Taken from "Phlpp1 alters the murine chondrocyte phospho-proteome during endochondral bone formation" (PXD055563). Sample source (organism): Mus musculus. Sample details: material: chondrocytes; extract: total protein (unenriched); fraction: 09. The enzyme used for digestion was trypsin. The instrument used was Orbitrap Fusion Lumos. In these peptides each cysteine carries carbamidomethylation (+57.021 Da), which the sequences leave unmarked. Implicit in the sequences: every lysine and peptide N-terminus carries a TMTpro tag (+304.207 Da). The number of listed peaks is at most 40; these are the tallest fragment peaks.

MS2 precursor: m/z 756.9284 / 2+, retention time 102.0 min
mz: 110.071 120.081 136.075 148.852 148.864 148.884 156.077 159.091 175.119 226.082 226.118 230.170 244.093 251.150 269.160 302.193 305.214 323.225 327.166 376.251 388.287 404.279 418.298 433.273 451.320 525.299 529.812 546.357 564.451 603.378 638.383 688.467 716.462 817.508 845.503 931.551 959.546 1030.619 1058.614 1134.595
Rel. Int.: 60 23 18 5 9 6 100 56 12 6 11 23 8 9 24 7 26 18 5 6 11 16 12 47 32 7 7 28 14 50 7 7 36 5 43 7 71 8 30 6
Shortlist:
* QIGLENVWLH: near certain
Mods: only the fixed ones
Theoretical neutral mass: 1511.8421 Da
Bond coverage: 9 of 9
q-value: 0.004
Source protein: Procollagen-lysine,2-oxoglutarate 5-dioxygenase 2 (Plod2, Q9R0B9)
Residues: 615-624
Neutral mass: 1511.842 Da
Termini: one end was not made by the enzyme
Order not shown by the fragments: none
Annotation:
imm. H	110.071
y1	156.077
imm. W	159.091
internal EN-H2O	226.082
internal EN	244.093
y2-H2O	251.150
y2	269.160
cleaved tag	305.214
b1	433.273
b2	546.357
b3	603.378
a4	688.467
b4	716.462
a5	817.508
b5	845.503
a6	931.551
b6	959.546
a7	1030.619
b7	1058.614